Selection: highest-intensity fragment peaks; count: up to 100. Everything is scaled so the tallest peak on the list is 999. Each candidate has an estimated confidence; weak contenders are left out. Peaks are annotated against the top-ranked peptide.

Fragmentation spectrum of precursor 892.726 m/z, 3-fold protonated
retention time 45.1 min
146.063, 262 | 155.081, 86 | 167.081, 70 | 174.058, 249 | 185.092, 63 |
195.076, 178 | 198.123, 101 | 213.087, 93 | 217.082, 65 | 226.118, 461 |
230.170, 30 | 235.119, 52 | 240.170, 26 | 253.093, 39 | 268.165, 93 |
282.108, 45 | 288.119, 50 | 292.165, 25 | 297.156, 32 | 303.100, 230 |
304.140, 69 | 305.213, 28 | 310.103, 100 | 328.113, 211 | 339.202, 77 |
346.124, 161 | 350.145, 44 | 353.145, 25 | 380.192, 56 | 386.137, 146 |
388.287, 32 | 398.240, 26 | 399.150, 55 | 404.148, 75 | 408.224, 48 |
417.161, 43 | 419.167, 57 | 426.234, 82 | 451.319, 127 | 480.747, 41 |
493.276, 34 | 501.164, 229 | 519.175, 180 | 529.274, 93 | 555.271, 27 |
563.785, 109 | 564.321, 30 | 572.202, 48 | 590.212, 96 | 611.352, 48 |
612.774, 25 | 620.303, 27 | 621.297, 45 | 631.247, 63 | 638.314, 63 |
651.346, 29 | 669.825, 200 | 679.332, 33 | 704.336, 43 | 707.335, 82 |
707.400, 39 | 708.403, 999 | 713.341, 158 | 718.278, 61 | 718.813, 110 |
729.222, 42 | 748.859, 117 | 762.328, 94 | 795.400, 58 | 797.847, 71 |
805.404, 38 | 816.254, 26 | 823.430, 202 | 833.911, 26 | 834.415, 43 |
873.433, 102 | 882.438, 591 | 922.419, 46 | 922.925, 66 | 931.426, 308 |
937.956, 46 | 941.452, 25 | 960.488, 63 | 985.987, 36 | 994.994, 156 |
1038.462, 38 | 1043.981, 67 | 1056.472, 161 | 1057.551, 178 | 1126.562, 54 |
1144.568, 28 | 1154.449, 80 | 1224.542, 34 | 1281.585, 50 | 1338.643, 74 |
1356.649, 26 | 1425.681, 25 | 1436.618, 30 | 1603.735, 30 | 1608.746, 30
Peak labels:
ion	m/z
y1	451.319
y2	611.352
y3	708.403
y4	823.430
y5	960.488
y5 2+	480.747
y6 2+	529.274
y7	1224.542
y7 2+	612.774
y9	1436.618
y9 2+	718.813
y10 2+	762.328
y11 2+	797.847
y14 2+	931.426
y16 2+	1043.981
b1	174.058
b2	303.100
b3	404.148
b4	519.175
b5	590.212
y7-H3PO4	1126.562
y7-H3PO4 2+	563.785
y8-H3PO4 2+	621.297
y9-H3PO4	1338.643
y9-H3PO4 2+	669.825
y10-H3PO4	1425.681
y10-H3PO4 2+	713.341
y11-H3PO4 2+	748.859
y13-H3PO4 2+	833.911
y14-H3PO4 2+	882.438
y14-H2O 2+	922.419
y16-H3PO4 2+	994.994
b3-H2O	386.137
b4-H2O	501.164
b5-H2O	572.202
a1	146.063
int(PG)	155.081
int(SP-H2O)	167.081
int(SP)	185.092
int(PQ-CO)	198.123
int(PD)	213.087
int(TD)	217.082
int(PQ)	226.118
int(PH)	235.119
int(HD)	253.093
int(PGL)	268.165
int(TDA)	288.119
int(APQ)	297.156
int(ETD-H2O)	328.113
int(PGLA)	339.202
int(ETD)	346.124
int(PHD)	350.145
int(PQPG)	380.192
int(ETDA)	417.161
int(PGLAS)	426.234
int(PQPGL)	493.276
int(PDS[+79.9663]PHD)	729.222
tag ion	305.213
y13-H3PO4 2+ iso1	834.415
y14-H2O 2+ iso1	922.925
ID: [+42.0106]-METDAPQPGLASPDS[+79.9663]PHDPC[+57.0215]K[+304.2071] (firm)
Modifications: acetylation on the N-terminus, phosphorylation on S15, carbamidomethylation on C20 and a TMTpro tag on K21
Elemental formula: C103[13C]7H172N27[15N]2O42PS2
Theoretical neutral mass: 2675.1569 Da
Intensity explained: 78%
Cleavages seen: 16 of 20
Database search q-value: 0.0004
From protein: RNA-binding protein Musashi homolog 1 (MSI1, O43347)
Position in protein: 1-21
Neutral mass: 2675.156 Da
Residues whose order the peaks leave open: P6-Q7, P8-L10, P13-D14

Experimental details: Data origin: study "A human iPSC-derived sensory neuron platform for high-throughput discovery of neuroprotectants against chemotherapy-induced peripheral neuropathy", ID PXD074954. Organism: Homo sapiens. Experimental condition: run type: fraction series; extract: Fe-NTA phosphopeptide enrichment; fraction: 17. Digest: trypsin. Which instrument and fragmentation? Orbitrap Ascend and HCD.